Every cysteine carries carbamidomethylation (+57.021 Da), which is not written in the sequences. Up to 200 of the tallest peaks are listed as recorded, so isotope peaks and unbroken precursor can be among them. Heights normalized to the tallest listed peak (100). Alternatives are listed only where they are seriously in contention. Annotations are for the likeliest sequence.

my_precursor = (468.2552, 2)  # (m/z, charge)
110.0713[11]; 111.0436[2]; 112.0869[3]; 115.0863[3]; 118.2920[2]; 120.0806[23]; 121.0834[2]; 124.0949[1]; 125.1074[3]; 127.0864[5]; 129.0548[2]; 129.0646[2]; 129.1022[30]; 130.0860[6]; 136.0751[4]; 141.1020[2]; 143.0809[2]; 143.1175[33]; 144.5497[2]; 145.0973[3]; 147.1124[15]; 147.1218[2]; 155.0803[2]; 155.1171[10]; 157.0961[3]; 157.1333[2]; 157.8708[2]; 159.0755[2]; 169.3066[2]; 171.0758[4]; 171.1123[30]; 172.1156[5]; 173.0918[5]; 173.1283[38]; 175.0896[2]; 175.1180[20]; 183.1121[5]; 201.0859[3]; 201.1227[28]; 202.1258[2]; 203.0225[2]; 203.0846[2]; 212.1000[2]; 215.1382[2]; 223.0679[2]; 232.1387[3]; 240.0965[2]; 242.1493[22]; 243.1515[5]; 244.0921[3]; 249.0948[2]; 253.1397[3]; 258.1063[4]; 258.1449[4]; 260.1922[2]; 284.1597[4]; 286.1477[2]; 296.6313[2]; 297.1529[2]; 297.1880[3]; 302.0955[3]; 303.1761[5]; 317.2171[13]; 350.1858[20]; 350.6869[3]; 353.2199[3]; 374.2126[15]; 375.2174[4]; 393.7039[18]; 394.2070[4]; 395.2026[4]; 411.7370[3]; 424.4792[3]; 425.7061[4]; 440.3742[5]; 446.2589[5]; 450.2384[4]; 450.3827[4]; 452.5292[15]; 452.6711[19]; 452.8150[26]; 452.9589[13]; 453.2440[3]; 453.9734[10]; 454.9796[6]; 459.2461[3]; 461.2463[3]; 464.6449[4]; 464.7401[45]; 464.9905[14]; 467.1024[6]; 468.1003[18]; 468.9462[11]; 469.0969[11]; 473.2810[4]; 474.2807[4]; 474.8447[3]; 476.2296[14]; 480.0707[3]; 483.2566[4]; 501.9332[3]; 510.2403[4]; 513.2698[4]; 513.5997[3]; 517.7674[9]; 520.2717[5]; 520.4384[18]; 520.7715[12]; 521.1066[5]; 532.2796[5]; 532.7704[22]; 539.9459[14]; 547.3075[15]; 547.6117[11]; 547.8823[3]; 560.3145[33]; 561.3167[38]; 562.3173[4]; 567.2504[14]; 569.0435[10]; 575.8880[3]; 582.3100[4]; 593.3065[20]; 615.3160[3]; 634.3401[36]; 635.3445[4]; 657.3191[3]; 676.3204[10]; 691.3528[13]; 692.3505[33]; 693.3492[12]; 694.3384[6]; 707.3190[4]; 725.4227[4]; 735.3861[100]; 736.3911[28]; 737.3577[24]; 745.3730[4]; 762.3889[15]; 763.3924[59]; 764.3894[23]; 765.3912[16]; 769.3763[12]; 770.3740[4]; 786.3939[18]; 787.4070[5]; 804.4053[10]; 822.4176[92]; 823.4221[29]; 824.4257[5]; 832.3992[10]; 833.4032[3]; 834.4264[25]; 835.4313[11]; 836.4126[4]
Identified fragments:
- y1 +K, 147.1124
- y3 +GL, 317.2171
- y4 +E, 446.2589
- y5 +T, 547.3075
- y6 +S, 634.3401
- y7 +T, 735.3861
- y8 +S, 822.4176
- b2 +LS, 201.1227
- y1-H2O, 129.1022
- y1-NH3, 130.0860
- y8-H2O, 804.4053
- b2-H2O, 183.1121
- b3-H2O, 284.1597
- a2, 173.1283
- precursor-H2O 2+, 459.2461
- b2 13C, 202.1258
- y6 13C, 635.3445
- y7 13C, 736.3911
- y8 13C, 823.4221
- y8 13C2, 824.4257
Suggested sequence: LSTSTEGLK, firm, 99%
Modified residues: none
Monoisotopic mass: 934.4971 Da
Share of listed intensity explained: 29%
From protein: Interferon regulatory factor 2-binding protein 2 (IRF2BP2, Q7Z5L9)
Protein positions: 380-388
Protein's organism: Homo sapiens
Order taken from the database: G7-L8

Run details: Source organism: Homo sapiens. Fragmentation method: HCD.